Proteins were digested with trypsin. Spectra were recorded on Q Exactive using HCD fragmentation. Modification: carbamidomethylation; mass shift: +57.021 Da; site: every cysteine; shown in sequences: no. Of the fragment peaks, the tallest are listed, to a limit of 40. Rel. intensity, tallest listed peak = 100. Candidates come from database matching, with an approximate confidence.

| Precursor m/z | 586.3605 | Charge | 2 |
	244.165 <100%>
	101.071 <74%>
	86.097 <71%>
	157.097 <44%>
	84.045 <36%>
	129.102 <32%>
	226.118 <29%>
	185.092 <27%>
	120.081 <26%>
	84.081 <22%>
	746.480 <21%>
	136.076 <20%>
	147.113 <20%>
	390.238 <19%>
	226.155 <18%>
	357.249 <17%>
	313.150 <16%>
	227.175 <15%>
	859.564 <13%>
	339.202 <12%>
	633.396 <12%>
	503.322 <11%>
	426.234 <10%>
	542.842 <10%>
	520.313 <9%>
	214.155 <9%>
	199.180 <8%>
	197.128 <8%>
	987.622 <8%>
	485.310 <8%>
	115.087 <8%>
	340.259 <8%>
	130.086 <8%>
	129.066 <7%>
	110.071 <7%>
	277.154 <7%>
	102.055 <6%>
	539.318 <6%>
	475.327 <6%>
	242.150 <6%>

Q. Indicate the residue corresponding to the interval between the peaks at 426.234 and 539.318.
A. Subtraction gives 113.084, which matches the residue mass of leucine or isoleucine (L/I) (113.084).

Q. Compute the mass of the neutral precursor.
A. (m/z − 1.00728) × 2 = 1170.706 Da.

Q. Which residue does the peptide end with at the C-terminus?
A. Lysine (K).

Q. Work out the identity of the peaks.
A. y1+ +K (147.11) | y2+ +P (244.17) | y3+ +L (357.25) | y4+ +Y (520.31) | y5+ +L (633.40) | y6+ +I (746.48) | y7+ +I (859.56) | y8+ +Q (987.62) | y9++ +P (542.84) | b2+ +SP (185.09) | b3+ +Q (313.15) | b4+ +I (426.23) | b5+ +I (539.32) | y1-H2O+ (129.10) | y1-NH3+ (130.09) | y2-H2O+ (226.16) | a2+ (157.10) | int II-CO (199.18) | int QI-CO (214.16) | int PQ (226.12) | int II (227.18) | int QI (242.15) | int LY (277.15) | int PQI (339.20) | int IIL (340.26) | int ILY (390.24) | int IILY (503.32) | immonium Q-NH3 (84.05) | immonium K-NH3 (84.08) | immonium L/I (86.10) | immonium Q (101.07) | immonium Y (136.08)

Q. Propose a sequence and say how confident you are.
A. SPQIILYLPK
Assignment confidence: confident
Also possible: none close

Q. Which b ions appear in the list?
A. b2, b3, b4 and b5.

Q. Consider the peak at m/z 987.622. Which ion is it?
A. The ion y8+ accounts for m/z 987.622: the last 8 residues (QIILYLPK), charge 1+.

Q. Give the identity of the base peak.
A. Ion y2+ is the peak at m/z 244.165: the last 2 residues (PK), charge 1+.